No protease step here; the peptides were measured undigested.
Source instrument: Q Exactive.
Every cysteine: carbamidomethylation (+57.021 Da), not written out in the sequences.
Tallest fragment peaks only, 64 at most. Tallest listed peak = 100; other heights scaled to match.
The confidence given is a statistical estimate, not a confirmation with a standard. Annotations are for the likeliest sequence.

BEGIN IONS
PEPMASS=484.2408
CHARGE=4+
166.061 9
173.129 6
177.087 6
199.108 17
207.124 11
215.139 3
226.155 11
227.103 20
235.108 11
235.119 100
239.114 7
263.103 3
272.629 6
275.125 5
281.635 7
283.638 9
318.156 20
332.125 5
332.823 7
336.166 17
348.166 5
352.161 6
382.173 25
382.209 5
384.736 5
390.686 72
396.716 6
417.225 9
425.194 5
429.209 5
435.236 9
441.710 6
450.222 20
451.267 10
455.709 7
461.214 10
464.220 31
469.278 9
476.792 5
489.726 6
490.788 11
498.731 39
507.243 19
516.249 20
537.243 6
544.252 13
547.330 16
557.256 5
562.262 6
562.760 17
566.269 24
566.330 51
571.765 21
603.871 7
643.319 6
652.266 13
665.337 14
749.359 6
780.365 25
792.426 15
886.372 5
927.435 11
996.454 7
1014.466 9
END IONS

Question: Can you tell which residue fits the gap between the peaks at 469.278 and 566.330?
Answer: Spacing 97.052 -> proline (P), residue mass 97.053.

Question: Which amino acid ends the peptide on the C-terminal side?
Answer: The residue is leucine or isoleucine (L/I).

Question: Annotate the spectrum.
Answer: 469.28 (y4+) | 566.33 (y5+ +P) | 792.43 (y7+ +PE) | 396.72 (y7++) | 429.21 (b4+) | 566.27 (b5+ +H) | 283.64 (b5++) | 665.34 (b6+ +V) | 780.37 (b7+ +D) | 390.69 (b7++) | 927.44 (b8+ +F) | 464.22 (b8++) | 1014.47 (b9+ +S) | 571.77 (b10++ +Q) | 451.27 (y4-H2O+) | 275.13 (b5-NH3++) | 382.17 (b7-NH3++) | 455.71 (b8-NH3++) | 996.45 (b9-H2O+) | 498.73 (b9-H2O++) | 562.76 (b10-H2O++) | 199.11 (internal PE-CO) | 207.12 (internal PH-CO) | 227.10 (internal PE) | 235.11 (internal FS) | 235.12 (internal PH) | 239.11 (internal HT) | 263.10 (internal DF) | 318.16 (internal PHT-H2O) | 336.17 (internal PHT) | 352.16 (internal DHV) | 435.24 (internal PHTV) | 461.21 (internal PEPH) | 562.26 (internal PEPHT)

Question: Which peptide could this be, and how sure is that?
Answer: KGQDHVDFSQPEPHTVL
Chance of being right: 0.99
Runners-up: n/a

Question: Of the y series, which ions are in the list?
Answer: y4, y5 and y7.

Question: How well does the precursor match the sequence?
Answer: Theory gives m/z 484.2405; the error is then +0.6 ppm.

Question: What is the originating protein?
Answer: Semaphorin-7A (Sema7a, Q9QUR8, Mus musculus), residues 59 to 75.

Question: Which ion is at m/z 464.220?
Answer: m/z 464.220 is assigned as b8++, that is, the first 8 residues (KGQDHVDF), charge 2+.